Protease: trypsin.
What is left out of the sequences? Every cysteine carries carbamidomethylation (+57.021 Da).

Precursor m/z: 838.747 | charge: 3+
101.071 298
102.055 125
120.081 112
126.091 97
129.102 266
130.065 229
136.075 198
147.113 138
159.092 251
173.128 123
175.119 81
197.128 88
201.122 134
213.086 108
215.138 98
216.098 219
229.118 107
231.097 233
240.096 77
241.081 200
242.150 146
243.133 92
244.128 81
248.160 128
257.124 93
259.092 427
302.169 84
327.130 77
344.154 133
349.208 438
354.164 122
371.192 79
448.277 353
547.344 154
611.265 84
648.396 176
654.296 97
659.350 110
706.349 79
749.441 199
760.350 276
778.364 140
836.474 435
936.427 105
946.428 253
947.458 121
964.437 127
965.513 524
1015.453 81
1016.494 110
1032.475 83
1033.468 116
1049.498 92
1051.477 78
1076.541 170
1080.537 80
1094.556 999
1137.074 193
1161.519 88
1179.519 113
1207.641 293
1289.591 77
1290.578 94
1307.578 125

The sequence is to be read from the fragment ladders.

Precursor neutral mass is 2513.219 Da (m/z 838.747, charge state 3+).

Here is the y series, read from the C-terminus and starting from water plus a proton (19.018):
y1 147.113: +128.095 = K
y2 248.160: +101.047 = T
y3 349.208: +101.048 = T
y4 448.277: +99.069 = V
y5 547.344: +99.067 = V
y6 648.396: +101.052 = T
y7 749.441: +101.045 = T
y8 836.474: +87.033 = S
y9 965.513: +129.039 = E
y10 1094.556: +129.043 = E
y11 1207.641: +113.085 = L/I
Last y -> MH+ (whole peptide): 1306.59 = an open gap

Series: b; read from: N-terminus; start: a proton (1.007):
b2 259.092: +258.085 = a mass that would fit E + E
b ion 778.364: +519.272 = an open gap
b ion 964.437: +186.073 = W
b ion 1051.477: +87.040 = S
b ion 1179.519: +128.042 = Q
b ion 1307.578: +128.059 = Q

These singly charged ions give only part of the sequence: <gap 258.085><gap 519.272>WSQQLEESTTVVTTK. L = Leu or Ile.

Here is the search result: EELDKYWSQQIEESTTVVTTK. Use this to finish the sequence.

258.085: EE, 258.085 by calculation
519.272: LDKY, 519.269 by calculation
Total: 2513.217 Da calculated, 2513.219 Da from the precursor.

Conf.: secure
Identified fragments: {"101.071": "imm. Q", "102.055": "a_1", "129.102": "y_1-H2O", "136.075": "imm. Y", "147.113": "y_1", "159.092": "imm. W", "173.128": "TV-CO internal", "201.122": "TV internal", "215.138": "EL-CO internal", "216.098": "SQ internal", "229.118": "LD internal", "231.097": "a_2", "241.081": "b_2-H2O", "242.150": "QI internal", "243.133": "EL internal", "244.128": "DK internal", "248.160": "y_2", "257.124": "QQ internal", "259.092": "b_2", "302.169": "TTV internal", "344.154": "SQQ internal", "349.208": "y_3", "354.164": "b_3-H2O", "371.192": "QIE internal", "448.277": "y_4", "547.344": "y_5", "648.396": "y_6", "654.296": "b_10++", "659.350": "y_12-H2O++", "749.441": "y_7", "760.350": "b_6-H2O", "778.364": "b_6", "836.474": "y_8", "946.428": "b_7-H2O", "964.437": "b_7", "965.513": "y_9", "1033.468": "b_8-H2O", "1051.477": "b_8", "1076.541": "y_10-H2O", "1094.556": "y_10", "1161.519": "b_9-H2O", "1179.519": "b_9", "1207.641": "y_11", "1289.591": "b_10-H2O", "1290.578": "b_10-NH3", "1307.578": "b_10"}